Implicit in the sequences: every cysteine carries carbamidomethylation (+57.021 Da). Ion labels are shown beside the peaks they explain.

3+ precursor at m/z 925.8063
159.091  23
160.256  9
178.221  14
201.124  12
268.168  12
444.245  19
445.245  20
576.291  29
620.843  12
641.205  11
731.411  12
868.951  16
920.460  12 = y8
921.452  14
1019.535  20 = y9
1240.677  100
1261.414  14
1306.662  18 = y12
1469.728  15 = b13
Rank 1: VPTLLQHLASM[Oxidation]DFSTVVSEEDLVTK, low, 60%
Observed mass: 2774.397 Da

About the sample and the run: Source organism: Homo sapiens. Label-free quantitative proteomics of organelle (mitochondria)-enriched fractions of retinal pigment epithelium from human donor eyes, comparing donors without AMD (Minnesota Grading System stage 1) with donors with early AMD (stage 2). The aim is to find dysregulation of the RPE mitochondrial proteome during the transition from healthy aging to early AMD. Experimental condition: material: retinal pigment epithelium, organelle-enriched fraction; clinical group: no AMD (Minnesota Grading System stage 1). Enzymatic digestion was performed using trypsin. MS instrument: Orbitrap Fusion Lumos.